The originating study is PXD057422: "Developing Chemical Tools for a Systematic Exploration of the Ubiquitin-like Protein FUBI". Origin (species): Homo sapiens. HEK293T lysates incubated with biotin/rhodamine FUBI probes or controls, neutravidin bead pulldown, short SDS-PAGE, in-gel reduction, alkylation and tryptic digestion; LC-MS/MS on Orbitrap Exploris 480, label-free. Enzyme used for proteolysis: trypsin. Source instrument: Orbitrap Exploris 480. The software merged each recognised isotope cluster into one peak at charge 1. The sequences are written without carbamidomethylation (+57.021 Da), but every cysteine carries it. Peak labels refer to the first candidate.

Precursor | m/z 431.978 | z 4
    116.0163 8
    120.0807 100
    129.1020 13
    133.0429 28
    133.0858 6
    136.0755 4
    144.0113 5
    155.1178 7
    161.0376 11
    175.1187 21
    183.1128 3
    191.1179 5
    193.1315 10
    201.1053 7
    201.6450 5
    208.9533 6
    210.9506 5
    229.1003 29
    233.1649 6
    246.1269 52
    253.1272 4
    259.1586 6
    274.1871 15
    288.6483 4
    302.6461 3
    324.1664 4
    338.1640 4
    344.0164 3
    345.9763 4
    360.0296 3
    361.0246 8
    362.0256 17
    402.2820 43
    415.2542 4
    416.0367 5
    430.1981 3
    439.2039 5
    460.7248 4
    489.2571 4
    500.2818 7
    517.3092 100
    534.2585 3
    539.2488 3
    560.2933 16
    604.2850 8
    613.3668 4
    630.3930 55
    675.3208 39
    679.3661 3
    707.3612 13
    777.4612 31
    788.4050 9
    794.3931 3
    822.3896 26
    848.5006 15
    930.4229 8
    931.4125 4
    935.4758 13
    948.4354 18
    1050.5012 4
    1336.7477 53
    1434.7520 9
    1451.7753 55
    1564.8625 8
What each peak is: {"immonium F": 120.0807, "a1": 133.0429, "y1": 175.1187, "y3-NH3(2+)": 193.1315, "y3(2+)": 201.6450, "a2": 246.1269, "y4(2+)": 259.1586, "y2": 274.1871, "y3": 402.2820, "b7-H2O(2+)": 430.1981, "b7(2+)": 439.2039, "int(NRFA)": 489.2571, "y4-NH3": 500.2818, "y4": 517.3092, "b9-H2O(2+)": 539.2488, "y5-NH3": 613.3668, "y5": 630.3930, "y6": 777.4612, "y7": 848.5006, "b8-H2O": 930.4229, "b8-NH3": 931.4125, "b8": 948.4354, "y11": 1336.7477, "y12-NH3": 1434.7520, "y12": 1451.7753, "y13": 1564.8625}
Suggested sequence: CLN(deam)NRFAAFIDKVR
Confidence: 0.60
Could also be: CLNN(deam)RFAAFIDKVR, 0.40
Same sequence; the site is what is uncertain.
Observed mass: 1723.883 Da